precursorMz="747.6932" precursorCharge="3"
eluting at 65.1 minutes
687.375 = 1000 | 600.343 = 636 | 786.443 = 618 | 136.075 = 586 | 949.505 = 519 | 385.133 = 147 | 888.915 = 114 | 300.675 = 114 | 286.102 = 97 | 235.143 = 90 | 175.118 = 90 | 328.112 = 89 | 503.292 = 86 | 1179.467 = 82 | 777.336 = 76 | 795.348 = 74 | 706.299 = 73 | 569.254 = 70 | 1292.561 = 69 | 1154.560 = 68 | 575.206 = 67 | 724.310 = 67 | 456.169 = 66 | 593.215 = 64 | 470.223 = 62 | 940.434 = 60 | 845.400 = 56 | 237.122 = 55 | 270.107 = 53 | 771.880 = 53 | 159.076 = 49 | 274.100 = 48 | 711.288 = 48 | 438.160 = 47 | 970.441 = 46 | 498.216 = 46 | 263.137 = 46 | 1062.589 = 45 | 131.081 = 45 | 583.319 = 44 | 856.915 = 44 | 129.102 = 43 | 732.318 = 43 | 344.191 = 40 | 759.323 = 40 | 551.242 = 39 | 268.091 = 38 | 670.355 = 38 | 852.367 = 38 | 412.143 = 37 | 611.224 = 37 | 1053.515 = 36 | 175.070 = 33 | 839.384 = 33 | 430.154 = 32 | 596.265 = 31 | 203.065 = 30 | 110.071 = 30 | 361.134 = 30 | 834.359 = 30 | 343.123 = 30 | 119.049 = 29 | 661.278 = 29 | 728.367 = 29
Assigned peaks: y6 687.375 | y5 600.343 | y7 786.443 | imm Y 136.075 | y8 949.505 | internal GPDD 385.133 | y5^2 300.675 | internal YV-28 235.143 | y1 175.118 | internal PDD 328.112 | y4 503.292 | b12 1179.467 | b8-18 777.336 | b8 795.348 | b7-18 706.299 | b13 1292.561 | b7 724.310 | b6-18 593.215 | internal GPD 270.107 | b2 159.076 | b3 274.100 | internal YV 263.137 | y9 1062.589 | a2 131.081 | y5-17 583.319 | y6^2 344.191 | b9 852.367 | b6 611.224 | internal SS 175.070 | b5-18 430.154 | internal DS 203.065 | b4 361.134 | b9-18 834.359 | b4-18 343.123
Sequence: SADSSYLAGPDDIYVSPSQIR
Assignment confidence: 99%
Molecular formula: C97H149N25O36
Monoisotopic mass: 2240.0597 Da
Precursor mass error: -0.9 ppm
Explained intensity: 77%
Bond coverage: 14 of 20
Source protein: Transcription termination factor Rho (rho, Q9KV50)

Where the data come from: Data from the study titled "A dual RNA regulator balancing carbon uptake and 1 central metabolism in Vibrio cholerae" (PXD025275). organism=Vibrio cholerae O1 biovar El Tor str. N16961. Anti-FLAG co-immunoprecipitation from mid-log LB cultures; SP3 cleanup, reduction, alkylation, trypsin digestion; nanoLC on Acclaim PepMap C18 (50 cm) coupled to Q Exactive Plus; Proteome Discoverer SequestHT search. Sample conditions: material: cell lysate immunoprecipitate; genotype: wild type with SPA-tagged vcdP over-expression plasmid; treatment: anti-FLAG pull-down; medium: LB; time: mid-log phase. The peptides result from digestion with trypsin. Instrument used: Q Exactive Plus. Fragmentation used: HCD.